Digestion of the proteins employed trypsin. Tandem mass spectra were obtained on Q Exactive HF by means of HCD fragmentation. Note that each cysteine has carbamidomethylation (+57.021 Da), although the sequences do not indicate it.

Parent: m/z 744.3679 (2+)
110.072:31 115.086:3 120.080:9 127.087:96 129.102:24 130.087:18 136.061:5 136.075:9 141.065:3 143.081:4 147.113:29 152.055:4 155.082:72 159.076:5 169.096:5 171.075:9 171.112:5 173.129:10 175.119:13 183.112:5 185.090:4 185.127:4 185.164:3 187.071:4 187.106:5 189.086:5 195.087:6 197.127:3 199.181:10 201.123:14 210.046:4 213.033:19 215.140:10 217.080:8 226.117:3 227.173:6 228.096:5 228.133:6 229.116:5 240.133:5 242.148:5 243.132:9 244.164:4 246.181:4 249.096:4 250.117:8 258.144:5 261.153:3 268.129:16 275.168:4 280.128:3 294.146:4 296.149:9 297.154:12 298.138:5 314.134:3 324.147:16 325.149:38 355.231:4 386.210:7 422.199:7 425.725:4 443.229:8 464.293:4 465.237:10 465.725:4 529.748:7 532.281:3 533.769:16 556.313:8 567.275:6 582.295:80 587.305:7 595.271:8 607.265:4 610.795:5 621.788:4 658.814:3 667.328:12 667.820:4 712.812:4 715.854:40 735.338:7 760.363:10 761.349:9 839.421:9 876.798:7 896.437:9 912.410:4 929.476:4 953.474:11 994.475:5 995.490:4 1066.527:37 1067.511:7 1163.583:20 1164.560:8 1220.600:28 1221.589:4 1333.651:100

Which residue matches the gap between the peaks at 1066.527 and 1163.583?
Measured gap 97.056 versus residue mass 97.053: a match to proline (P).

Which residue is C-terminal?
Arginine (R).

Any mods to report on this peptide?
Yes, report oxidation on P3 and oxidation on P6.

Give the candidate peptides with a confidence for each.
1) GPP(+15.99)GPP(+15.99)GGPGELGGPGR, good, 85%

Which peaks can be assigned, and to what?
* 175.119 = y1+
* 386.210 = y4+
* 443.229 = y5+
* 556.313 = y6+
* 839.421 = y9+
* 953.474 = y11+
* 1066.527 = y12+
* 533.769 = y12++
* 1163.583 = y13+
* 582.295 = y13++
* 1220.600 = y14+
* 610.795 = y14++
* 1333.651 = y15+
* 667.328 = y15++
* 715.854 = y16++
* 155.082 = b2+
* 268.129 = b3+
* 325.149 = b4+
* 422.199 = b5+
* 658.814 = y15-NH3++
* 250.117 = b3-H2O+
* 127.087 = a2+
* 240.133 = a3+
* 297.154 = a4+
* 143.081 = int(P(+15.99)G-CO)
* 159.076 = int(GE-CO)
* 171.075 = int(P(+15.99)G)
* 171.112 = int(LG)
* 187.071 = int(GE)
* 215.140 = int(EL-CO)
* 228.096 = int(P(+15.99)GG)
* 228.133 = int(LGG)
* 243.132 = int(EL)

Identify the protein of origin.
Nematode cuticle collagen N-terminal domain-containing protein (col-179, O17642, Caenorhabditis elegans), residues 154 to 170 (other genes whose proteins hold it: 1).

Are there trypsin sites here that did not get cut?
Zero missed sites.

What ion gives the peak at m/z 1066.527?
Identity of m/z 1066.527: y12+ - the last 12 residues (PGGPGELGGPGR), charge 1+.